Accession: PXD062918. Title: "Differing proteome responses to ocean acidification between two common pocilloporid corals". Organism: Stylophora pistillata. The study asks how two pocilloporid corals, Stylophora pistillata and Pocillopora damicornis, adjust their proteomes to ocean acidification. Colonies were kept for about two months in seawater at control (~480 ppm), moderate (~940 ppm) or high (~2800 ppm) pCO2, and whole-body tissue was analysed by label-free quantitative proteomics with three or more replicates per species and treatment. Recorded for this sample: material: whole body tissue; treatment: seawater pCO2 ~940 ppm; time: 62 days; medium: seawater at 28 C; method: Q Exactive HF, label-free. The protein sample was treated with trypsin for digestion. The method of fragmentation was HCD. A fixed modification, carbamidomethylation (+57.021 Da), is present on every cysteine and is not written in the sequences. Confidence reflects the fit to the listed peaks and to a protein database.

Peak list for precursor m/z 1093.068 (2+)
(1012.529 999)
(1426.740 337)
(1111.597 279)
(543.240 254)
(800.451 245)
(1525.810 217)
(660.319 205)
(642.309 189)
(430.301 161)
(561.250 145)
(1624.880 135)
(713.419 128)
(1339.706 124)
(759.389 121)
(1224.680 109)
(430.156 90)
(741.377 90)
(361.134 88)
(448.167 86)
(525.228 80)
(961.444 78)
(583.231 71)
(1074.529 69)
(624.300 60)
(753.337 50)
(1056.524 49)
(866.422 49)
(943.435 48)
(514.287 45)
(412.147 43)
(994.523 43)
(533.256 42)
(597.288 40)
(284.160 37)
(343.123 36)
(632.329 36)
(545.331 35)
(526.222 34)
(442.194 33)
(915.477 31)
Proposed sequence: SGDTSIVVSDIVPDSPADGLLK [99%]
Mods: none
Theoretical neutral mass: 2184.1162 Da
Share of listed intensity explained: 91%
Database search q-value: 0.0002
From protein: Tight junction protein ZO-1 (TJP1, A0A2B4RRX7)
Residues: 244-265
Organism: Stylophora pistillata
Precursor neutral mass: 2184.121 Da
Annotated peaks:
343.123  b4-H2O
361.134  b4
430.156  b5-H2O
430.301  y4
448.167  b5
533.256  a6
543.240  b6-H2O
545.331  y5
561.250  b6
583.231  internal PDSPAD
632.329  a7
642.309  b7-H2O
660.319  b7
713.419  y7
741.377  b8-H2O
759.389  b8
800.451  y8
915.477  y9
943.435  b10-H2O
961.444  b10
994.523  y10-H2O
1012.529  y10
1056.524  b11-H2O
1074.529  b11
1111.597  y11
1224.680  y12
1339.706  y13
1426.740  y14
1525.810  y15
1624.880  y16